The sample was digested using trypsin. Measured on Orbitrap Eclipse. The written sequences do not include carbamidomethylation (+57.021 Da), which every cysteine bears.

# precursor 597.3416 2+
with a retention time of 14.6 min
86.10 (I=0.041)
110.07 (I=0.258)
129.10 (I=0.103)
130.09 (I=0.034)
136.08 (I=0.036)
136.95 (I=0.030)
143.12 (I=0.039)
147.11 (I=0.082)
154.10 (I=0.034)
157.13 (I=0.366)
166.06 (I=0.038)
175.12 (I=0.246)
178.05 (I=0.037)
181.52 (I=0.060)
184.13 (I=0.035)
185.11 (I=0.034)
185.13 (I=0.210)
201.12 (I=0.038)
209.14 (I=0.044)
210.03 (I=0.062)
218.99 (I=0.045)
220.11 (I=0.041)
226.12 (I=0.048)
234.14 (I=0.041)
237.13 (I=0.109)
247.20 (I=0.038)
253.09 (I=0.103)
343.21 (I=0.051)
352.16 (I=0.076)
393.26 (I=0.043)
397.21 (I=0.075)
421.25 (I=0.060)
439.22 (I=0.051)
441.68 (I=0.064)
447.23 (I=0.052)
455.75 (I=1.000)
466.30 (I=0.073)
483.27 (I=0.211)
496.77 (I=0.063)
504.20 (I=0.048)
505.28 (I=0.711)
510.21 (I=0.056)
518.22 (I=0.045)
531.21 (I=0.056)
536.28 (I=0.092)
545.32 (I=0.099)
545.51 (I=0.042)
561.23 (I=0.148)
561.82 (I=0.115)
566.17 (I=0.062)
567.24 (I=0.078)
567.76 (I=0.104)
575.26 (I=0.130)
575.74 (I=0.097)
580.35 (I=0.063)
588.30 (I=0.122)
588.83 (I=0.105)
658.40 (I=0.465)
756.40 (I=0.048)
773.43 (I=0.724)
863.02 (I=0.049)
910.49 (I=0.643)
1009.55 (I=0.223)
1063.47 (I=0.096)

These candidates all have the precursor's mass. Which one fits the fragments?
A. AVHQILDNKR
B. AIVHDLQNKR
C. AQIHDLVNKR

It is B, AIVHDLQNKR. b and y ions that find a matching peak: 2 for A, 12 for B and 2 for C.

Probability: 99%
Peak assignments:
| m/z | ion |
|---|---|
| 455.75 | y7 2+ |
| 773.43 | y6 |
| 505.28 | y8 2+ |
| 910.49 | y7 |
| 658.40 | y5 |
| 157.13 | a2 |
| 110.07 | immonium H |
| 175.12 | y1 |
| 1009.55 | y8 |
| 185.13 | b2 |
| 561.82 | y9 2+ |
| 237.13 | int VH |
| 588.83 | precursor-NH3 2+ |
| 253.09 | int HD |
| 545.32 | y4 |
| 536.28 | b5 |
| 352.16 | int VHD |
| 496.77 | y8-NH3 2+ |
| 421.25 | b4 |
| 447.23 | y7-NH3 2+ |
| 756.40 | y6-NH3 |
| 209.14 | int VH-CO |
| 393.26 | a4 |
| 86.10 | immonium L/I |